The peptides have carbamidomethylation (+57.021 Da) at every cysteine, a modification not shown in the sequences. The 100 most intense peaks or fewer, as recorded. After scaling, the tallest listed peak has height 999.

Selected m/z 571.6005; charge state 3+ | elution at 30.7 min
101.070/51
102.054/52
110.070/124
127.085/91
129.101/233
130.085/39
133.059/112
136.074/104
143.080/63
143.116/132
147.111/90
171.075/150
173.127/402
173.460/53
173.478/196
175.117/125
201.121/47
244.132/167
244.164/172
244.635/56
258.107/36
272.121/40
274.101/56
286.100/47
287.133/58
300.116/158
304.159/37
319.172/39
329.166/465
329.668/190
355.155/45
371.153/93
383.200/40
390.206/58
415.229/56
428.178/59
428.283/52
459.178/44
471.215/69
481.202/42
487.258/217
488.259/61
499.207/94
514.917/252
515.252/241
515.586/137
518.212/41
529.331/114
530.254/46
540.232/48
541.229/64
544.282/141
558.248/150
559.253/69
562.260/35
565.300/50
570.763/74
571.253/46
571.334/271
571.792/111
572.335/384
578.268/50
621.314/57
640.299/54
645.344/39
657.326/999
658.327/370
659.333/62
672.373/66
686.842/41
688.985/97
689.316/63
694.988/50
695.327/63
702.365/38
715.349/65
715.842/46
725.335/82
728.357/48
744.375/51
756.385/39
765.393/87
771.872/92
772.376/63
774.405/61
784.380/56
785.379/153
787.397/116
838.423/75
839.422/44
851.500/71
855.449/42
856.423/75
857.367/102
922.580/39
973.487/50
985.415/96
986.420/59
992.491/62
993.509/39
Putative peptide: SGEQGVP[Oxidation]GEAGAP[Oxidation]GPAGSR (70%)
Peak identities: imm(Q) 101.07; imm(E) 102.05; y1 175.12; y5++ 244.13; y5++ isotope 244.64; internal GEA 258.11; b3 274.10; internal P[Oxidation]GE 300.12; y3 319.17; y7++ 329.17; y7++ isotope 329.67; internal P[Oxidation]GEA 371.15; y4 390.21; b5 459.18; y5 487.26; y5 isotope 488.26; internal P[Oxidation]GEAGA 499.21; a6 530.25; b6-H2O 540.23; y6 544.28; b6 558.25; b6 isotope 559.25; y13++ 578.27; y7-NH3 640.30; y7 657.33; y7 isotope 658.33; y7 2nd isotope 659.33; y8 728.36; y9 785.38; y10 856.42; b11 985.42; b11 isotope 986.42

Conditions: Source organism: Labeo rohita. Experimental condition: material: intestine tissue; treatment: vehicle (PBS injection); time: 48 hours post infection. Proteolytic enzyme: trypsin. Instrument used: Orbitrap Fusion. Fragmentation used: HCD.